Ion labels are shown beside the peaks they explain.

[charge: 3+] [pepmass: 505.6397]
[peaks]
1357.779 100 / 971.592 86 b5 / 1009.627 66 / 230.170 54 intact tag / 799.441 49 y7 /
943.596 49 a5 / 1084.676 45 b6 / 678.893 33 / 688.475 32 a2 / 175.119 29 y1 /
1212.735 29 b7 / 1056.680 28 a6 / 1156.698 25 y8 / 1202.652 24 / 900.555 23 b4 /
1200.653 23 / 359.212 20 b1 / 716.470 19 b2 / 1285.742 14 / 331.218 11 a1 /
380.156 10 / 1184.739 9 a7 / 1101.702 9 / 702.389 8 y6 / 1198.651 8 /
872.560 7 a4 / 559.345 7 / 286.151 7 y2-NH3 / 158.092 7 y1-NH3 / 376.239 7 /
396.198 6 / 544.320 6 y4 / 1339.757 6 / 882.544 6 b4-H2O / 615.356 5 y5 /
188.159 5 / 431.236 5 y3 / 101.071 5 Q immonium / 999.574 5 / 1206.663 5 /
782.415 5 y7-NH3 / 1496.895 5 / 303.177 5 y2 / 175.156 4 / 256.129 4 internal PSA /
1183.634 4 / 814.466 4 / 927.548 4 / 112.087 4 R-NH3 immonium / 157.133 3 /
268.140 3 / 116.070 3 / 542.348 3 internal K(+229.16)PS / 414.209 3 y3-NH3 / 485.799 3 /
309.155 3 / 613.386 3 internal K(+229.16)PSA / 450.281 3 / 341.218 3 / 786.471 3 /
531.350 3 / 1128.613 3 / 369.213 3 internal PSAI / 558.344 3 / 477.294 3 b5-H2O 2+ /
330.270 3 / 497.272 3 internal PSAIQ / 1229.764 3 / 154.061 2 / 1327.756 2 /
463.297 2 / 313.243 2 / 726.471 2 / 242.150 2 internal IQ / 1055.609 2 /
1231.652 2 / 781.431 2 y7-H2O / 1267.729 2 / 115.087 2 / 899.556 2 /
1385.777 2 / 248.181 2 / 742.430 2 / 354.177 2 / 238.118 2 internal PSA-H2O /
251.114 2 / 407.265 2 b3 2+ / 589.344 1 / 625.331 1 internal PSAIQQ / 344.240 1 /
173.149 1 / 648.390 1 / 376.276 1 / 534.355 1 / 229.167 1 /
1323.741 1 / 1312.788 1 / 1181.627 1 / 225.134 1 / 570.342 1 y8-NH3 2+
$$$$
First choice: (+229.16)-EK(+229.16)PSAIQQR (0.99)
Precursor mass error: -0.6 ppm
Backbone bonds with an ion: 8 of 8
Precursor neutral mass: 1513.897 Da
Residues whose order the peaks leave open: none

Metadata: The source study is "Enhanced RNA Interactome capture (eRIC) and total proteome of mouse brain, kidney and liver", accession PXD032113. The sample derives from Mus musculus. Conditions of this sample: strain: C57BL/6J; genotype: wild type. Cleaved with trypsin. Data were collected on Orbitrap Fusion Lumos.